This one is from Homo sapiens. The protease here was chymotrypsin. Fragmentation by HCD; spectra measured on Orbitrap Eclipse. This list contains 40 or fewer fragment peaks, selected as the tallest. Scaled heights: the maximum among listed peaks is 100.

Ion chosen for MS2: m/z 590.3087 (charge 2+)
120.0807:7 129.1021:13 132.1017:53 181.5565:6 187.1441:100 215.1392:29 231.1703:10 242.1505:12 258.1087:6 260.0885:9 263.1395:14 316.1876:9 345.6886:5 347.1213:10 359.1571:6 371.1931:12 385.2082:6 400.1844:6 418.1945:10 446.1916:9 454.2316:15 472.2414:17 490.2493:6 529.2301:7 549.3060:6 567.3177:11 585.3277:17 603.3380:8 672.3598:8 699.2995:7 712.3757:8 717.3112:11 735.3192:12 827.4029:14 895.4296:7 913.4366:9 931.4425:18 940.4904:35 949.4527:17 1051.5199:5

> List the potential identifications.
TITSSLSSDGVL [99%]

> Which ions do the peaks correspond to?
132.1017: y1, 187.1441: a2, 215.1392: b2, 231.1703: y2, 260.0885: internal SDG, 316.1876: b3, 347.1213: internal SSDG, 359.1571: internal SDGV, 385.2082: b4-H2O, 472.2414: b5-H2O, 490.2493: b5, 585.3277: b6-H2O, 603.3380: b6, 672.3598: b7-H2O, 931.4425: b10-H2O, 949.4527: b10

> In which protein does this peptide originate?
Alpha-crystallin B chain (CRYAB, P02511), residues 132 to 143.

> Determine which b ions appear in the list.
b2, b3, b5, b6 and b10.